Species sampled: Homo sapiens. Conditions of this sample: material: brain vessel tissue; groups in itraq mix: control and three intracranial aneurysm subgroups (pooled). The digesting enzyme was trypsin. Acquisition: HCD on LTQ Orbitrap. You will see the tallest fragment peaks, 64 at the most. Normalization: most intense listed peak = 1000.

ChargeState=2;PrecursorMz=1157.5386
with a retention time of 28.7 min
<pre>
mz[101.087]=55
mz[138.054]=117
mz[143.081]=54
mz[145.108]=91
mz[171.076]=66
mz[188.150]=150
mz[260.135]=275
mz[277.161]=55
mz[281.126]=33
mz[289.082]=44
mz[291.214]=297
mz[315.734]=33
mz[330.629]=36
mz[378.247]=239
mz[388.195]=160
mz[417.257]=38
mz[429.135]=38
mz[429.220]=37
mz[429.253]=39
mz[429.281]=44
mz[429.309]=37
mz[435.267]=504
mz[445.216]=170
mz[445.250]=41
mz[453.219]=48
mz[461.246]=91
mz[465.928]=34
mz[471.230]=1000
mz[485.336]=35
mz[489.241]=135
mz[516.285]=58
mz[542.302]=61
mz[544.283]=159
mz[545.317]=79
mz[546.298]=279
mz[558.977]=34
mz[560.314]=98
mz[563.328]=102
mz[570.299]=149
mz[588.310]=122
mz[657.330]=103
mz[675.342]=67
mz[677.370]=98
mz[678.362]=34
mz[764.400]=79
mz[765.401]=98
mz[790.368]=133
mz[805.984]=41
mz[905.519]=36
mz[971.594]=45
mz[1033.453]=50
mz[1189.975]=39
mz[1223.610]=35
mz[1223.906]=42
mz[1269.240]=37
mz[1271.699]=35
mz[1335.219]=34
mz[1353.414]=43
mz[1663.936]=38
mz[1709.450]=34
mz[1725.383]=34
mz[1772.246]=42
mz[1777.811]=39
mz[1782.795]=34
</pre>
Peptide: [iTRAQ4plex]-DQTVSDNELQEM[Oxidation]SNQGSK[iTRAQ4plex]
Certainty: confident
Close rivals: -
Molecular formula: C86[13C]6H152N26[15N]2O39S; Precursor mass error: -0.3 ppm; Intensity explained: 65%; Bonds covered: 13 of 17; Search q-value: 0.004; Source protein: Clusterin (CLU, P10909); Neutral mass: 2313.063 Da; Order not fixed by the main ion series: N7-E8, L9-M12
Matched peaks: b3-H2O+ 471.23, y3+ 435.27, y1+ 291.21, y4-NH3+ 546.30, b1+ 260.14, y2+ 378.25, b2+ 388.20, b4-H2O+ 570.30, b3+ 489.24, b6+ 790.37, b4+ 588.31, b5-H2O+ 657.33, y4+ 563.33, y5+ 677.37, a4+ 560.31, whole tag 145.11, a3+ 461.25, y4-H2O+ 545.32, y6+ 764.40, b5+ 675.34, b8+ 1033.45, y3-H2O+ 417.26